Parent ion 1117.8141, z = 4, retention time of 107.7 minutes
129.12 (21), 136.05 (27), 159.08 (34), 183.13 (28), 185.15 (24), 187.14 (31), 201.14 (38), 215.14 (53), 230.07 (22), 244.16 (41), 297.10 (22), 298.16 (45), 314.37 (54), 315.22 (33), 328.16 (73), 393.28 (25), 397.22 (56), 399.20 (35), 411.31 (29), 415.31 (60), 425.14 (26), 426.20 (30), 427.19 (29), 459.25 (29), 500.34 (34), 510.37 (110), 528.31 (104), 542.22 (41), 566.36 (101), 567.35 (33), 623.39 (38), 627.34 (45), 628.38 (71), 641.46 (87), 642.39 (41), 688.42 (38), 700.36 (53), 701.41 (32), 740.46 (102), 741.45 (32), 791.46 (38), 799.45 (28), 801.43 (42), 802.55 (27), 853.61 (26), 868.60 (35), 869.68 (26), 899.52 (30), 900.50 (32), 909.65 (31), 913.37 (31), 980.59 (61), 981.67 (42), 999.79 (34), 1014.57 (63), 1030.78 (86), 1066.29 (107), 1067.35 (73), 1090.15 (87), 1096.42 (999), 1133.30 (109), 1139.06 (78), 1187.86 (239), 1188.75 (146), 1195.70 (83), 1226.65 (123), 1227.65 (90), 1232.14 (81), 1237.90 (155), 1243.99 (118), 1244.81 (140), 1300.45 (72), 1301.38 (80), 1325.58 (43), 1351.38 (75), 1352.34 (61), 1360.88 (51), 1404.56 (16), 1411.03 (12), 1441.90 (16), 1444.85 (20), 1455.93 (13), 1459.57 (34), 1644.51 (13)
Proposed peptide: AEITLLVQGQEPPGFWDVLGGEPSEIKNHVPDDFWPPQPK at M+1
Estimated confidence: leaning, 75%
Other contenders: AEITLLVQGQEPPGFWDVLGGEPSEIKN[+0.9840]HVPDDFWPPQPK [doubtful, 5%]
Taxon: Mus musculus
Neutral mass: 4467.227 Da (M+1 peak)
Labelled peaks under the best match: y(2) = 244.16; y(5) = 566.36; y(7) = 899.52; y(8) = 1014.57; y(10) = 1226.65; y(15)^2 = 909.65; y(18)^2 = 1066.29; y(21)^2 = 1187.86; y(22)^2 = 1243.99; y(24)^2 = 1351.38; b(2) = 201.14; b(4) = 415.31; b(5) = 528.31; b(6) = 641.46; b(7) = 740.46; b(8) = 868.60; b(35)^3 = 1301.38; y(1)-18 = 129.12; b(2)-18 = 183.13; b(4)-18 = 397.22; b(5)-18 = 510.37; b(6)-18 = 623.39; a(5) = 500.34; y(30)-18^3 or y(30)-17^3 = 1133.30; W immonium = 159.08; y(5) M+1 = 567.35; b(6) M+1 = 642.39; b(7) M+1 = 741.45; y(10) M+1 = 1227.65

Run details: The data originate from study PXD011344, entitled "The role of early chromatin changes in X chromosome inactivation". Biological source: Mus musculus. Conditions of this sample: strain: TX1072 female embryonic stem cell line or derived clone; material: embryonic stem cell nuclear extract; extract: anti-FLAG immunoprecipitation, on-bead digest. Digested with trypsin. For these measurements the instrument was Orbitrap Fusion and fragmentation was done by HCD. MS2 resolution: low (0.5 m/z tolerance).